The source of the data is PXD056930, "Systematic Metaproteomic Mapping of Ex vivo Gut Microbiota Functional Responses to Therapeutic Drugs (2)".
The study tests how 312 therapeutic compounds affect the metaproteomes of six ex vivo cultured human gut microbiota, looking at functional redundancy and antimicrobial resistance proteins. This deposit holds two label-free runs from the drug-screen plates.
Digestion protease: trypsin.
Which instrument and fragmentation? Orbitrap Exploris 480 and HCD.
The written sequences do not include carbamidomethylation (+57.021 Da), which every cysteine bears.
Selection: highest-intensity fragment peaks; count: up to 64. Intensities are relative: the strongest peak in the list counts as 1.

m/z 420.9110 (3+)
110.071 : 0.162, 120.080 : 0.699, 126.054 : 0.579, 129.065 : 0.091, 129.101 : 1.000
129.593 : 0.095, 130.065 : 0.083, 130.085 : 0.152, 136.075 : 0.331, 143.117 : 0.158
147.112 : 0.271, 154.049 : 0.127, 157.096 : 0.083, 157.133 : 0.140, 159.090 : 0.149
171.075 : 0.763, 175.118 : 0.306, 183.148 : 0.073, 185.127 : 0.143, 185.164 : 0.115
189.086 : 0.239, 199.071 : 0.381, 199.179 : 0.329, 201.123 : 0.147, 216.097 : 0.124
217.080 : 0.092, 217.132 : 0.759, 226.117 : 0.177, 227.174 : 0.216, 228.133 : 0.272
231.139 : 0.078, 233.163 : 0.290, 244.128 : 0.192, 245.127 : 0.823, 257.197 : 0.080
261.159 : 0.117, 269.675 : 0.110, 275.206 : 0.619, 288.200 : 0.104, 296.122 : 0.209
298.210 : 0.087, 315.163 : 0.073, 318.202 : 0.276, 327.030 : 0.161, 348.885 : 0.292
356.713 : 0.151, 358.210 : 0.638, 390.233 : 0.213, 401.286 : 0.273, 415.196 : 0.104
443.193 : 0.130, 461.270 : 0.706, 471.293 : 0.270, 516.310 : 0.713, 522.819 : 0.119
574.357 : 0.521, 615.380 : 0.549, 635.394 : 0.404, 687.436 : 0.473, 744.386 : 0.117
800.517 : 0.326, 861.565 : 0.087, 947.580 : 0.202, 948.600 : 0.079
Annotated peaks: 147.112 = y1; 275.206 = y2; 390.233 = y3; 461.270 = y4; 231.139 = y4 2+; 574.357 = y5; 687.436 = y6; 800.517 = y7; 947.580 = y8; 522.819 = y9 2+; 348.885 = y9 3+; 217.080 = b2; 129.101 = y1-H2O; 130.085 = y1-NH3; 257.197 = y2-H2O; 129.593 = y2-NH3 2+; 199.071 = b2-H2O; 296.122 = b3-H2O; 443.193 = b4-H2O; 189.086 = a2; 298.210 = internal LLA; 315.163 = internal ADK; 358.210 = internal PFI; 471.293 = internal PFIL; 120.080 = Imm-F
Candidate sequences:
* ESPFILLADKK: 0.99
Modified residues: none
Theoretical neutral mass: 1259.7125 Da
Cleavages seen: 9 of 10
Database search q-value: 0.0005
Neutral mass: 1259.711 Da
Residues whose order the peaks leave open: E1-S2